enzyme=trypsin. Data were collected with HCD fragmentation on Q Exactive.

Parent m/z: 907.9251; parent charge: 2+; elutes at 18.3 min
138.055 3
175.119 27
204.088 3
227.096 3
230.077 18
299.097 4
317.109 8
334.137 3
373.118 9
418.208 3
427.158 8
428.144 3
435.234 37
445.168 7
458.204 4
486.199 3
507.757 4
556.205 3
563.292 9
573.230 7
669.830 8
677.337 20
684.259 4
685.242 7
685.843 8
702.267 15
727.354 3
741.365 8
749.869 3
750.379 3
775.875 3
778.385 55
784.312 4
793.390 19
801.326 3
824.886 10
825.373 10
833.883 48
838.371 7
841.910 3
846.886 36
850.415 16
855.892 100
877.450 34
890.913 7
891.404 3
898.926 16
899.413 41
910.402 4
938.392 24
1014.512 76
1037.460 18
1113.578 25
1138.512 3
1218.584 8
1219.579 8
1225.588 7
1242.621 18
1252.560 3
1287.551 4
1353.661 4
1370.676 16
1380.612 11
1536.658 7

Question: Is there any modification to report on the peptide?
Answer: The answer is no.

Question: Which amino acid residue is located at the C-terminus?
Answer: The residue is arginine (R).

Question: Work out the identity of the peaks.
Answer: 175.119 = y1 +R, 435.234 = y3 +PY, 563.292 = y4 +Q, 677.337 = y5 +N, 778.385 = y6 +T, 877.450 = y7 +V, 1014.512 = y8 +H, 507.757 = y8²⁺, 1113.578 = y9 +V, 1242.621 = y10 +E, 1370.676 = y11 +Q, 685.843 = y11²⁺, 749.869 = y12²⁺ +Q, 793.390 = y13²⁺ +S, 850.415 = y14²⁺ +N, 230.077 = b2 +DN, 317.109 = b3 +S, 445.168 = b4 +Q, 573.230 = b5 +Q, 702.267 = b6 +E, 938.392 = b8 +VH, 1037.460 = b9 +V, 1138.512 = b10 +T, 1252.560 = b11 +N, 1380.612 = b12 +Q, 418.208 = y3-NH3, 1225.588 = y10-NH3, 1353.661 = y11-NH3, 741.365 = y12-NH3²⁺, 299.097 = b3-H2O, 427.158 = b4-H2O, 428.144 = b4-NH3, 556.205 = b5-NH3, 684.259 = b6-H2O, 685.242 = b6-NH3, 784.312 = b7-NH3, 910.402 = a8, 898.926 = parent-H2O²⁺, 899.413 = parent-NH3²⁺

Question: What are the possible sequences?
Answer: DNSQQEVHVTNQPYR
Chance of being right: 0.99
Alternatives: -

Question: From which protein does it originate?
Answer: PDZ domain-containing protein (PSYICH_LOCUS9258, A0A9P0GFR4), residues 157 to 171.